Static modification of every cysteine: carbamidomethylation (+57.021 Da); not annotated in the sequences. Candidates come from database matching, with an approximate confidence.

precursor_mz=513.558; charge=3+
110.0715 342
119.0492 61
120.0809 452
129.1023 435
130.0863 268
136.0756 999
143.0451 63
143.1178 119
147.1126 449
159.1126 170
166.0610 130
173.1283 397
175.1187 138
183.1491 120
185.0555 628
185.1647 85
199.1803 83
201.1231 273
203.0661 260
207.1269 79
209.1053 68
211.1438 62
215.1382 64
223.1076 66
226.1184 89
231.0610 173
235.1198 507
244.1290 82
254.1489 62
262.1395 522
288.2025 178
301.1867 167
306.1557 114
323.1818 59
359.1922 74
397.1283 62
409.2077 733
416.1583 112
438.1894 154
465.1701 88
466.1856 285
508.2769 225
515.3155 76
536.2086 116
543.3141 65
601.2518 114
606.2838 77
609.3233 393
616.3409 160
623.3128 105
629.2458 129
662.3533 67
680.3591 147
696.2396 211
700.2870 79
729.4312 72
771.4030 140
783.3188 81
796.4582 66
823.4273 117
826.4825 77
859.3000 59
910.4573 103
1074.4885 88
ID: DDPHACYATVFDK - 99%
Modified residues: only the fixed ones
Chemical formula: C67H95N17O23S
Calculated monoisotopic mass: 1537.6507 Da
Organism: Ovis aries
Precursor neutral mass: 1537.652 Da
What each peak is: 147.1126 is y(1) | 262.1395 is y(2) | 409.2077 is y(3) | 508.2769 is y(4) | 609.3233 is y(5) | 680.3591 is y(6) | 1074.4885 is y(9) | 606.2838 is y(10)++ | 231.0610 is b(2) | 465.1701 is b(4) | 536.2086 is b(5) | 696.2396 is b(6) | 859.3000 is b(7) | 129.1023 is y(1)-H2O | 130.0863 is y(1)-NH3 | 244.1290 is y(2)-H2O | 662.3533 is y(6)-H2O | 203.0661 is a(2) | 173.1283 is TV-CO internal | 201.1231 is TV internal | 235.1198 is PH internal | 306.1557 is PHA internal | 466.1856 is PHAC internal | 629.2458 is PHACY internal | 700.2870 is PHACYA internal | 110.0715 is Imm-H | 120.0809 is Imm-F | 136.0756 is Imm-Y

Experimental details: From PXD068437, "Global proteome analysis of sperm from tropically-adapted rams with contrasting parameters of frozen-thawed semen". The sample originates from Ovis aries. Experimental condition: strain: hair sheep. Proteins were digested with trypsin. The measurements were made on Q Exactive Plus.